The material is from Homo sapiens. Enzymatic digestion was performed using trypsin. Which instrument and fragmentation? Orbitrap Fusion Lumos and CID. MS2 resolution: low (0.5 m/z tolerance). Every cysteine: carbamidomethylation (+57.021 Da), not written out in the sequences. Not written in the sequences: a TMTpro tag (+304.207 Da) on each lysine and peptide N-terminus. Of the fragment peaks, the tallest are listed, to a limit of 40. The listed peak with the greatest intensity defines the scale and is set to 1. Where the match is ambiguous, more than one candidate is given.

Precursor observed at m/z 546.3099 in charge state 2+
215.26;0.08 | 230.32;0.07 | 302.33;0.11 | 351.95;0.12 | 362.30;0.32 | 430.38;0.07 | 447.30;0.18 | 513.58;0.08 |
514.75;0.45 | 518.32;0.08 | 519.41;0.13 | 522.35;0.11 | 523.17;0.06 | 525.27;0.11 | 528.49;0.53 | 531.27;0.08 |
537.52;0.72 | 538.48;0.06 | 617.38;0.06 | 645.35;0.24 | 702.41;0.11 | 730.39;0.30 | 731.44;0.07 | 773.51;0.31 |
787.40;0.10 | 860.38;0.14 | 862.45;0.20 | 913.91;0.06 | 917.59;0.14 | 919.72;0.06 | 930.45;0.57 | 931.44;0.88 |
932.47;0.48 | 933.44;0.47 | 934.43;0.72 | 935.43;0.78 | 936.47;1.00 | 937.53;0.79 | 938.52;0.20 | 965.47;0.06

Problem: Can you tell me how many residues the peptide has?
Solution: 9 residues.

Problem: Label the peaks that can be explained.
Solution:
y5+ 447.30
y8+ +PSV 730.39
b1+ +G 362.30
b4+ +PSV 645.35
b5+ +G 702.41
b6+ +A 773.51
b7+ +S 860.38
b8+ +G 917.59
y5-NH3+ 430.38
a3+ 518.32
a4+ 617.38
prec-H2O++ 537.52
y8+ M+1 731.44

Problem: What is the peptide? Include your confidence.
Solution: GPSVGASGR (0.99)

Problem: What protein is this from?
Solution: RNA-binding protein 6 (RBM6, P78332), residues 1089 to 1097.

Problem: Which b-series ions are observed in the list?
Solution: b1, b4, b5, b6, b7 and b8.

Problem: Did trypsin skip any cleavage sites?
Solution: None were missed.

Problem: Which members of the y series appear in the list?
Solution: y5 and y8.